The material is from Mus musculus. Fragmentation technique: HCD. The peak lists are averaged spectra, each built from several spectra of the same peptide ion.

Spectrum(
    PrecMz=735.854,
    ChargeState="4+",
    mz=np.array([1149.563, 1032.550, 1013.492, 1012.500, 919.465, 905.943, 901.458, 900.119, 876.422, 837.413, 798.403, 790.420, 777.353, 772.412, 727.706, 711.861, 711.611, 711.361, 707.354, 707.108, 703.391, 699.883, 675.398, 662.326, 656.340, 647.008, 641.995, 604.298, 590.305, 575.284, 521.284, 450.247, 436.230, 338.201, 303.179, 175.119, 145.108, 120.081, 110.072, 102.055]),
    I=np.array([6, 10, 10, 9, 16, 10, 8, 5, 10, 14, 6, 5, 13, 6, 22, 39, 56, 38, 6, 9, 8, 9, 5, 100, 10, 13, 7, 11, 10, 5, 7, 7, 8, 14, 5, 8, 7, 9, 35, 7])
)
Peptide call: (+144.10)-GTFAS(+79.97)LSELHC(+57.02)DK(+144.10)LHVDPENFR [fair]; else (+144.10)-GTFASLS(+79.97)ELHC(+57.02)DK(+144.10)LHVDPENFR [speculative]
Peaks accounted for (first sequence): 102.06 E immonium, 110.07 H immonium, 120.08 F immonium, 145.11 whole tag, 175.12 y1, 303.18 b2, 436.23 y3, 450.25 b3, 521.28 b4, 590.31 b5-98, 604.30 y13^3, 642.00 y14^3, 662.33 y5, 699.88 y10^2, 703.39 b6-98, 711.36 parent-98^4, 711.61 parent-98^4 isotope, 711.86 parent-98^4 2nd isotope, 777.35 y6, 790.42 b7-98, 837.41 y12^2, 876.42 y7, 905.94 y13^2, 919.47 b8-98, 1032.55 b9-98